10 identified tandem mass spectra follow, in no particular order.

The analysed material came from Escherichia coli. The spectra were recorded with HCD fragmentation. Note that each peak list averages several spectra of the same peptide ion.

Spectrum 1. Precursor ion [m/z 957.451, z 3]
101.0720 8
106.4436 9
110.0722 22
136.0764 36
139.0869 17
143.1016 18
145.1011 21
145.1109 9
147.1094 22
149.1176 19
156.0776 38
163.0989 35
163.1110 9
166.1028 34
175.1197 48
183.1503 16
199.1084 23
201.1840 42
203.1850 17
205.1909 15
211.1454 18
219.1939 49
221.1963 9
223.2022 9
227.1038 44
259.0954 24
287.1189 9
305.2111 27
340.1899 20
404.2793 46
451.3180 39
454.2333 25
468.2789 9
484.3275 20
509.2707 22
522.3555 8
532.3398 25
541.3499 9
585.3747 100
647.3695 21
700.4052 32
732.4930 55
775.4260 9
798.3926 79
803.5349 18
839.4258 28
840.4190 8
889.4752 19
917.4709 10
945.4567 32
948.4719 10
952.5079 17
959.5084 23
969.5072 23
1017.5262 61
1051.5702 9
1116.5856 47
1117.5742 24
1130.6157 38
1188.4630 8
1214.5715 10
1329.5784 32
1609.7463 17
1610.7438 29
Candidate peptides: {"(itraq8)-VQDQNQIPELN(deam)VYQC(cam)GTYQMH": "fairly confident, 90%"}
Mods: an iTRAQ 8-plex tag on the N-terminus, deamidation on N11 and carbamidomethylation on C15
Taxon: Escherichia coli
Identified fragments: 156.0776 is y1 | 287.1189 is y2 | 404.2793 is b1 | 532.3398 is b2 | 647.3695 is b3 | 775.4260 is b4 | 889.4752 is b5 | 1017.5262 is b6 | 1130.6157 is b7 | 101.0720 is immonium Q | 110.0722 is immonium H | 136.0764 is immonium Y | 305.2111 is tag ion

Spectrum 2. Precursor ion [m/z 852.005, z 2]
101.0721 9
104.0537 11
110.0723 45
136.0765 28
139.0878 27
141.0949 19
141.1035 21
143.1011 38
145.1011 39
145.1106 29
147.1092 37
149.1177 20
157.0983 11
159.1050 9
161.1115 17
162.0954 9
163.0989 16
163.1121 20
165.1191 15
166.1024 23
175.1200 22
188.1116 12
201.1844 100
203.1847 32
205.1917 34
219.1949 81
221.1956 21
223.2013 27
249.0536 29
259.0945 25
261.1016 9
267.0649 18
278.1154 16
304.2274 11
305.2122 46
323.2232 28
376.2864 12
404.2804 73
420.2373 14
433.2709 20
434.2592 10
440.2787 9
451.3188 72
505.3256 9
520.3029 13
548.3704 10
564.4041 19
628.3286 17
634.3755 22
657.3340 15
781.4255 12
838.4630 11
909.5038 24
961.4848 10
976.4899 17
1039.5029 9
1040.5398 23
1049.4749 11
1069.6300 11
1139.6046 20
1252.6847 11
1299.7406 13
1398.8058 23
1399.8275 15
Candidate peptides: {"(itraq8)-VTEFGAMVIK(itraq8)": "confident, 99%"}
Mods: an iTRAQ 8-plex tag on the N-terminus and an iTRAQ 8-plex tag on K10
Taxon: Escherichia coli
Identified fragments: 451.3188 is y1 | 564.4041 is y2 | 433.2709 is y5^2 | 1069.6300 is y7 | 1299.7406 is y9 | 404.2804 is b1 | 505.3256 is b2 | 634.3755 is b3 | 781.4255 is b4 | 838.4630 is b5 | 909.5038 is b6 | 1040.5398 is b7 | 1139.6046 is b8 | 1252.6847 is b9 | 376.2864 is a1 | 104.0537 is immonium M | 305.2122 is tag ion

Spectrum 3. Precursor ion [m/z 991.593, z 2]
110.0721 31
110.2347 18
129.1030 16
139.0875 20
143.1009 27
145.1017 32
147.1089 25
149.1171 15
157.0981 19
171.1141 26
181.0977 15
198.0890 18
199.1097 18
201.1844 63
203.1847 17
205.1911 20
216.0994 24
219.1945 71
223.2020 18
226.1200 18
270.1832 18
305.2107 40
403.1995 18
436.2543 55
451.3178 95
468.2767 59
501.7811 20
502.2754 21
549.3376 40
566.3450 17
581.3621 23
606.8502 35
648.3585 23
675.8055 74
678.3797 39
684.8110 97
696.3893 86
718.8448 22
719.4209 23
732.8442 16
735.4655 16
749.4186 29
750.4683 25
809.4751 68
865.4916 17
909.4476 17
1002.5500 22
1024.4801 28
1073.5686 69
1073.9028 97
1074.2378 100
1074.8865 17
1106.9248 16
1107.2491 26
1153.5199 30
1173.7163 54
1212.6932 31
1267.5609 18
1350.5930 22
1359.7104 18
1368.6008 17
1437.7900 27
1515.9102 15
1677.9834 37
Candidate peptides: {"(itraq8)-YIDIPELVANVK(itraq8)": "confident, 99%"}
Mods: an iTRAQ 8-plex tag on the N-terminus and an iTRAQ 8-plex tag on K12
Taxon: Escherichia coli
Identified fragments: 451.3178 is y1 | 735.4655 is y4 | 1173.7163 is y8 | 468.2767 is b1 | 581.3621 is b2 | 696.3893 is b3 | 809.4751 is b4 | 678.3797 is b3-H2O | 305.2107 is tag ion

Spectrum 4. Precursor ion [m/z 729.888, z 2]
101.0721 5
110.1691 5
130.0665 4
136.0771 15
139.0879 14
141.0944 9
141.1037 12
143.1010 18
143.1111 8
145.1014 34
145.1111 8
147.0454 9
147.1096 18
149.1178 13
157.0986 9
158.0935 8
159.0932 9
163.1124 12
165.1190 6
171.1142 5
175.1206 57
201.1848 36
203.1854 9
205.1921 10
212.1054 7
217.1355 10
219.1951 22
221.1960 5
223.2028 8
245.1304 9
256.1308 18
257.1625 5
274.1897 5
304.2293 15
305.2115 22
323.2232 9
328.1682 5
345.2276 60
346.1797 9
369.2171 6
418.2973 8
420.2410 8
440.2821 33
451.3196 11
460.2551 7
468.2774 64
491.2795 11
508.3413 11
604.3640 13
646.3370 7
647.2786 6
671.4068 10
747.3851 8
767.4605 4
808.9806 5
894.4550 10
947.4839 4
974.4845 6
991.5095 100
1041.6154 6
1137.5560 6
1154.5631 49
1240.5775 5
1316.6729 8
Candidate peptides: {"(itraq8)-YPFTWDAVR": "confident, 99%"}
Mods: an iTRAQ 8-plex tag on the N-terminus
Taxon: Escherichia coli
Identified fragments: 175.1206 is y1 | 274.1897 is y2 | 345.2276 is y3 | 460.2551 is y4 | 646.3370 is y5 | 747.3851 is y6 | 894.4550 is y7 | 991.5095 is y8 | 468.2774 is b1 | 158.0935 is y1-NH3 | 257.1625 is y2-NH3 | 974.4845 is y8-NH3 | 440.2821 is a1 | 171.1142 is internal-AV | 217.1355 is internal-PF-CO | 245.1304 is internal-PF | 328.1682 is internal-PFT-H2O | 346.1797 is internal-PFT | 647.2786 is internal-PFTWD | 136.0771 is immonium Y | 159.0932 is immonium W | 305.2115 is tag ion

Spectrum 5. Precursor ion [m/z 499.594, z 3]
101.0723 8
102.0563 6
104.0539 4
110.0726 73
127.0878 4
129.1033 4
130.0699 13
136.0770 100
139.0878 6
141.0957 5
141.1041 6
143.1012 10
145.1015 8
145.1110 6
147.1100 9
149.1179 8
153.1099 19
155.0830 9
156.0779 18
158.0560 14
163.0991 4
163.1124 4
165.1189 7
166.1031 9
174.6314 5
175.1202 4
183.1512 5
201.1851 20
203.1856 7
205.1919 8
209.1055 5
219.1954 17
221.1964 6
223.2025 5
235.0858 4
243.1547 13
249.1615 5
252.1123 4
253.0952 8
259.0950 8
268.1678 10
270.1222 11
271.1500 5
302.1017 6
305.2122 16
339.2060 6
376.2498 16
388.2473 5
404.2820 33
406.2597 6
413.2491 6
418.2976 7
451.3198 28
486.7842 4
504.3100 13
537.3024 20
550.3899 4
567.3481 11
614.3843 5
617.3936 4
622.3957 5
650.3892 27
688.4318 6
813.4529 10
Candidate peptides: {"(itraq8)-VYLDGEFVNH": "fairly confident, 90%"}
Mods: an iTRAQ 8-plex tag on the N-terminus
Taxon: Escherichia coli
Identified fragments: 156.0779 is y1 | 270.1222 is y2 | 404.2820 is b1 | 567.3481 is b2 | 252.1123 is y2-H2O | 253.0952 is y2-NH3 | 302.1017 is internal-DGE | 102.0563 is immonium E | 110.0726 is immonium H | 136.0770 is immonium Y | 305.2122 is tag ion

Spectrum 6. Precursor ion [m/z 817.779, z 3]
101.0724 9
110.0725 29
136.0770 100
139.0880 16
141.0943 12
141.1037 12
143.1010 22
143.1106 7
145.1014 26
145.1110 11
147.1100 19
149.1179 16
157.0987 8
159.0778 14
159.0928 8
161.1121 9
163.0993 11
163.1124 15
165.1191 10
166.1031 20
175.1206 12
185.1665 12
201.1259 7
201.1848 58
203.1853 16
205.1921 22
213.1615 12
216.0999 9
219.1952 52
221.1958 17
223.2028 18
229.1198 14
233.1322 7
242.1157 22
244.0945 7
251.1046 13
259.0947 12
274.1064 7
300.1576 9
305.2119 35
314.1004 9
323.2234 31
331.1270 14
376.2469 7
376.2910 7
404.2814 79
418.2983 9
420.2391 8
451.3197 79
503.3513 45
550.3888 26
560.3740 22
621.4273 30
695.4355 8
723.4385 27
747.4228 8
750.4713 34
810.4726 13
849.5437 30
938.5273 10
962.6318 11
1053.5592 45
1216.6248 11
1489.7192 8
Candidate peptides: {"(itraq8)-VVGYSQDYSN(deam)AIVEAVK(itraq8)": "confident, 99%"}
Mods: an iTRAQ 8-plex tag on the N-terminus, deamidation on N10 and an iTRAQ 8-plex tag on K17
Taxon: Escherichia coli
Identified fragments: 451.3197 is y1 | 550.3888 is y2 | 621.4273 is y3 | 750.4713 is y4 | 849.5437 is y5 | 962.6318 is y6 | 404.2814 is b1 | 503.3513 is b2 | 560.3740 is b3 | 723.4385 is b4 | 810.4726 is b5 | 938.5273 is b6 | 1053.5592 is b7 | 1216.6248 is b8 | 1489.7192 is b11 | 376.2910 is a1 | 695.4355 is a4 | 157.0987 is internal-VG | 185.1665 is internal-IV-CO | 201.1259 is internal-VE-CO | 213.1615 is internal-IV | 216.0999 is internal-SQ | 229.1198 is internal-VE | 244.0945 is internal-QD | 251.1046 is internal-YS | 274.1064 is internal-SN(deam)A | 300.1576 is internal-N(deam)AI | 331.1270 is internal-SQD | 101.0724 is immonium Q | 136.0770 is immonium Y | 305.2119 is tag ion

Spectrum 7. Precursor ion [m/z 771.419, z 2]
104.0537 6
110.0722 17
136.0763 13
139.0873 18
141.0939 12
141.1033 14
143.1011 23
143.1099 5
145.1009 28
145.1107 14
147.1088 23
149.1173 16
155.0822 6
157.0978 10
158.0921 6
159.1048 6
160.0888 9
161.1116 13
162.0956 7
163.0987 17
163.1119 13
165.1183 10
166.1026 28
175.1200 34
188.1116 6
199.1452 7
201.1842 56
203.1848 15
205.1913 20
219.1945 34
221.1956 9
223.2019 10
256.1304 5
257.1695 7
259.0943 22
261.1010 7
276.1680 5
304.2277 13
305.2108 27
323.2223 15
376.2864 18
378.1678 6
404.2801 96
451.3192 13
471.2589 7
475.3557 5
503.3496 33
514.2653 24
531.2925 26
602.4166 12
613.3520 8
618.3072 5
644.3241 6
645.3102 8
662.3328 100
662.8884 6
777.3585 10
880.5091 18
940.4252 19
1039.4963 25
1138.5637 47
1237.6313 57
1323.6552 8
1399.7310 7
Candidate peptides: {"(itraq8)-VVVYDMPGTTR": "confident, 99%"}
Mods: an iTRAQ 8-plex tag on the N-terminus
Taxon: Escherichia coli
Identified fragments: 175.1200 is y1 | 276.1680 is y2 | 531.2925 is y5 | 662.3328 is y6 | 777.3585 is y7 | 940.4252 is y8 | 1039.4963 is y9 | 1138.5637 is y10 | 404.2801 is b1 | 503.3496 is b2 | 602.4166 is b3 | 880.5091 is b5 | 158.0921 is y1-NH3 | 514.2653 is y5-NH3 | 644.3241 is y6-H2O | 645.3102 is y6-NH3 | 376.2864 is a1 | 475.3557 is a2 | 155.0822 is internal-PG | 199.1452 is internal-VV | 256.1304 is internal-PGT | 378.1678 is internal-VYD | 104.0537 is immonium M | 136.0763 is immonium Y | 305.2108 is tag ion

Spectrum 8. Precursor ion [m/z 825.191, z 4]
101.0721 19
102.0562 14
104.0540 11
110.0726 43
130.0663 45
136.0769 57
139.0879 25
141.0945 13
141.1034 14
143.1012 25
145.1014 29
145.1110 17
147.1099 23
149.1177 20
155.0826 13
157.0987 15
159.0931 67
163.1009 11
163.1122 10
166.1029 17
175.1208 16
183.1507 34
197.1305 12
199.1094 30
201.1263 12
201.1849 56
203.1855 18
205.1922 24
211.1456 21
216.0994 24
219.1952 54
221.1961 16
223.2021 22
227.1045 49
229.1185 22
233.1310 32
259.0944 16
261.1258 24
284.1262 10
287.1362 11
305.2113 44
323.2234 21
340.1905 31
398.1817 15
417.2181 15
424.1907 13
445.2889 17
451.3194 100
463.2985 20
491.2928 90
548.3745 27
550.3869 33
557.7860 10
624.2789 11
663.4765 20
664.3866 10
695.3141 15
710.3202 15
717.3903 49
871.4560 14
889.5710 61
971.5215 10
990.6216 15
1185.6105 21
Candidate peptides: {"(itraq8)-WPEPGWGAPYYTNAVSQVTPELVK(itraq8)": "fairly confident, 90%"}
Mods: an iTRAQ 8-plex tag on the N-terminus and an iTRAQ 8-plex tag on K24
Taxon: Escherichia coli
Identified fragments: 451.3194 is y1 | 550.3869 is y2 | 663.4765 is y3 | 889.5710 is y5 | 445.2889 is y5^2 | 990.6216 is y6 | 491.2928 is b1 | 717.3903 is b3 | 871.4560 is b5 | 1185.6105 is b8 | 463.2985 is a1 | 284.1262 is internal-EPG | 287.1362 is internal-TNA | 340.1905 is internal-PEL | 398.1817 is internal-PGWG | 424.1907 is internal-PYY | 624.2789 is internal-PEPGWG | 710.3202 is internal-PYYTNA | 101.0721 is immonium Q | 102.0562 is immonium E | 136.0769 is immonium Y | 159.0931 is immonium W | 305.2113 is tag ion

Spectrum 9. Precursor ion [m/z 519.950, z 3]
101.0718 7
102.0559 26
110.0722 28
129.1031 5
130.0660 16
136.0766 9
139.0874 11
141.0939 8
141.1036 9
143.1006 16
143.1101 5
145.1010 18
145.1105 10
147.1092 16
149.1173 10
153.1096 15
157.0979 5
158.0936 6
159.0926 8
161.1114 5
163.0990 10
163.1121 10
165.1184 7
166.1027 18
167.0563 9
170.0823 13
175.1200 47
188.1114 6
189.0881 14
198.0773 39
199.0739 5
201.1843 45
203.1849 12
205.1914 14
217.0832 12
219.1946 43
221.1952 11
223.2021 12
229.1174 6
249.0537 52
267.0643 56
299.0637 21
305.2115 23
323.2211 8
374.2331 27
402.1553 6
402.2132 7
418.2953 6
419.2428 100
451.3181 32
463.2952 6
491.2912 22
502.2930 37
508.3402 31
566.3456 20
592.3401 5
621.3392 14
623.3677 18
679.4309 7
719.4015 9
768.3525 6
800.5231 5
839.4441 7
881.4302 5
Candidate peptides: {"(itraq8)-WEVSEDGK(itraq8)": "fairly confident, 90%"}
Mods: an iTRAQ 8-plex tag on the N-terminus and an iTRAQ 8-plex tag on K8
Taxon: Escherichia coli
Identified fragments: 451.3181 is y1 | 508.3402 is y2 | 623.3677 is y3 | 839.4441 is y5 | 491.2912 is b1 | 719.4015 is b3 | 463.2952 is a1 | 592.3401 is a2 | 102.0559 is immonium E | 159.0926 is immonium W | 305.2115 is tag ion

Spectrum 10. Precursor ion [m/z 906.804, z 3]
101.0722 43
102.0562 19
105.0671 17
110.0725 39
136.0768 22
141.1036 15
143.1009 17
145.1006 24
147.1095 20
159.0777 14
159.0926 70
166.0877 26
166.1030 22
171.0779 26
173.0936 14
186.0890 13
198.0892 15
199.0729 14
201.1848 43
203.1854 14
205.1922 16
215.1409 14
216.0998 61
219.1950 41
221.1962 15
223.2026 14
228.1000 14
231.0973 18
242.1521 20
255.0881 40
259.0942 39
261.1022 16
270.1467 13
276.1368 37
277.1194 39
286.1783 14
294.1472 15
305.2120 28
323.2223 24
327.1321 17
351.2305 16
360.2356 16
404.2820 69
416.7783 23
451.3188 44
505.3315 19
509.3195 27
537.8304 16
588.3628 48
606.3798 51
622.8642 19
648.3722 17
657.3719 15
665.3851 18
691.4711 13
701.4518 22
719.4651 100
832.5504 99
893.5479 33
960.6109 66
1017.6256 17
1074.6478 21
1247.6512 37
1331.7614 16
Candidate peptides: {"(itraq8)-VTTIIQGGTSSVTALTGSTEESQF": "fairly confident, 90%"}
Mods: an iTRAQ 8-plex tag on the N-terminus
Taxon: Escherichia coli
Identified fragments: 166.0877 is y1 | 294.1472 is y2 | 404.2820 is b1 | 505.3315 is b2 | 606.3798 is b3 | 719.4651 is b4 | 832.5504 is b5 | 960.6109 is b6 | 1017.6256 is b7 | 1074.6478 is b8 | 276.1368 is y2-H2O | 277.1194 is y2-NH3 | 588.3628 is b3-H2O | 701.4518 is b4-H2O | 1331.7614 is b11-H2O | 691.4711 is a4 | 198.0892 is internal-GGT-H2O | 216.0998 is internal-GGT | 286.1783 is internal-TAL | 101.0722 is immonium Q | 102.0562 is immonium E | 305.2120 is tag ion